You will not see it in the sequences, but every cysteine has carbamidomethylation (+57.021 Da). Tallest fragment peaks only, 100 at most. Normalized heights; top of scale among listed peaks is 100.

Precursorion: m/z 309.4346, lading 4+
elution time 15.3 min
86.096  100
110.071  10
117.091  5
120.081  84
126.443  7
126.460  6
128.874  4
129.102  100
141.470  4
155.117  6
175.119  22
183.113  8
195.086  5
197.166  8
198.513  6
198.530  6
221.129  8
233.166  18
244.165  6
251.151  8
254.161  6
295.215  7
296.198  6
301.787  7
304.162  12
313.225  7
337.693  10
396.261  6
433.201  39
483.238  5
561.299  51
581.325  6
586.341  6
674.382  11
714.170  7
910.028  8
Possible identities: {"KALTFLKEER": "confident, 99%"}
Molecular formula: C56H95N15O16 | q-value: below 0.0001 | From protein: Uncharacterized protein (SMACR_08610, A0A8S8ZIB3) | Position in protein: 403-412
Fragment ions: 86.096 L/I immonium | 120.081 F immonium | 561.299 y4 | 433.201 y3 | 175.119 y1 | 304.162 y2 | 674.382 y5 | 337.693 y5(2+) | 183.113 b2-17 | 295.215 b3-18 | 313.225 b3 | 296.198 b3-17 | 396.261 b4-18

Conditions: The specimen is from Sordaria macrospora. Recorded for this sample: strain: R19027 (wild type); genotype: wild type; genome: PRJNA391581; material: mycelium; time: 7 days; medium: BMM liquid medium; method: trypsin digestion, pH 8. Cleaved with trypsin.